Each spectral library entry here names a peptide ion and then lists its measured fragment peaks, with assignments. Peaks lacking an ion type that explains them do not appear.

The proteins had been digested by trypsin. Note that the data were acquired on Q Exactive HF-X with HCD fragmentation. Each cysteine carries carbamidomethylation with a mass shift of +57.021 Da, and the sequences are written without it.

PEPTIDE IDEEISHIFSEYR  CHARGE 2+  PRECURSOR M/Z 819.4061
102.0560;3 <imm E>,
110.0731;5 <imm H>,
136.0777;4 <imm Y>,
158.0937;3 <y1-NH3>,
175.1216;14 <y1>,
201.1259;10 <a2>,
225.1019;5 <internal SH>,
229.1217;31 <b2>,
241.0841;3 <internal EE-H2O>,
245.0803;10 <internal DE>,
259.0960;16 <internal EE>,
321.1584;4 <y2-NH3>,
338.1868;62 <y2>,
358.1659;25 <b3>,
372.1815;5 <internal EEI>,
374.1246;26 <internal DEE>,
459.2151;10 <a4>,
467.2291;6 <y3>,
469.1999;6 <b4-H2O>,
476.2456;12 <y7^2>,
487.2103;56 <b4>,
519.7620;13 <y8^2>,
554.2653;24 <y4>,
572.3015;8 <a5>,
576.3053;15 <y9^2>,
600.2991;7 <b5>,
631.8201;4 <y10-H2O^2>,
640.8284;11 <y10^2>,
669.3141;3 <b6-H2O>,
687.3335;6 <b6>,
696.3436;14 <y11-H2O^2>,
701.3350;68 <y5>,
705.3485;41 <y11^2>,
762.8627;32 <y12^2>,
796.3962;8 <a7>,
806.3804;13 <b7-H2O>,
810.4012;13 <precursor-H2O^2>,
814.4205;46 <y6>,
824.3898;18 <b7>,
909.4783;4 <a8>,
937.4773;17 <b8>,
951.4813;44 <y7>,
1020.5060;6 <y8-H2O>,
1021.4951;3 <y8-NH3>,
1038.5143;100 <y8>,
1084.5427;7 <b9>,
1151.5996;24 <y9>,
1280.6469;9 <y10>,
1282.6075;4 <b11-H2O>,
1300.6223;6 <b11>,
1409.6912;7 <y11>,
1524.7264;3 <y12>
Match probability: 99%